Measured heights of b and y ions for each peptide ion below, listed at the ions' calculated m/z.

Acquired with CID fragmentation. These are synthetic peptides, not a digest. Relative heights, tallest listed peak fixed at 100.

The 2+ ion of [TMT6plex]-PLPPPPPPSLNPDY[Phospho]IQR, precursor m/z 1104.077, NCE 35
416.262	3	y3
440.307	100	b2
537.360	12	b3
634.413	3	b4
641.795	3	y10^2
659.291	28	y4
690.321	19	y11^2
731.465	3	b5
738.848	17	y12^2
774.318	4	y5
787.374	42	y13^2
828.518	1	b6
835.901	21	y14^2
871.371	23	y6
884.427	47	y15^2
925.571	2	b7
940.969	4	y16^2
985.414	16	y7
1022.624	9	b8
1109.656	5	b9
1185.530	9	y9
1222.740	10	b10
1282.583	12	y10
1336.783	13	b11
1379.635	21	y11
1433.835	2	b12
1476.688	35	y12
1548.862	17	b13
1573.741	62	y13
1670.794	39	y14
1767.847	96	y15
1791.892	1	b14
1880.931	2	y16
1904.976	2	b15

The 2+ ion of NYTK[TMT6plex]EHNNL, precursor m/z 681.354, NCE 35
249.127	1	y4^2
278.114	1	b2
360.188	3	y3
492.277	7	y6^2
497.247	15	y4
501.764	17	b6^2
542.801	30	y7^2
558.785	64	b7^2
615.807	100	b8^2
624.333	29	y8^2
626.289	13	y5
736.419	19	b4
865.462	20	b5
983.547	8	y6
1002.521	20	b6
1084.595	6	y7

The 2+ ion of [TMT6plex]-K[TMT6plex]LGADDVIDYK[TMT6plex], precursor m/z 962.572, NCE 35
376.276	12	y1
472.302	3	b5^2
529.816	2	b6^2
539.339	96	y2
584.308	1	y8^2
587.428	30	b1
654.366	9	y3
693.406	7	b9^2
700.512	9	b2
757.534	8	b3
767.450	8	y4
774.937	4	b10^2
828.571	4	b4
866.518	36	y5
943.598	49	b5
981.545	33	y6
1058.625	45	b6
1096.572	4	y7
1157.693	9	b7
1167.609	4	y8
1224.631	10	y9
1270.777	13	b8
1337.715	20	y10
1385.804	100	b9
1548.867	7	b10

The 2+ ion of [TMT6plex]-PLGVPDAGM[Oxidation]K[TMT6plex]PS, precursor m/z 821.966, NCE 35
440.307	17	b2
497.328	51	b3
560.361	3	y3
596.397	100	b4
693.450	14	b5
707.396	6	y4
720.918	46	b10^2
764.417	9	y5
769.444	11	b11^2
835.455	37	y6
879.514	6	b7
936.535	3	b8
1047.534	77	y8
1083.571	6	b9
1146.603	6	y9
1203.624	11	y10

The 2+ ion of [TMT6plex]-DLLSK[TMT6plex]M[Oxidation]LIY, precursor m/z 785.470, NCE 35
345.197	17	b1
458.281	8	b2
508.331	12	b5^2
556.833	2	y7^2
571.365	8	b3
581.849	14	b6^2
638.391	54	b7^2
658.397	5	b4
694.933	100	b8^2
912.543	3	y5
999.575	8	y6
1015.655	3	b5
1112.659	3	y7
1162.691	6	b6
1225.743	11	y8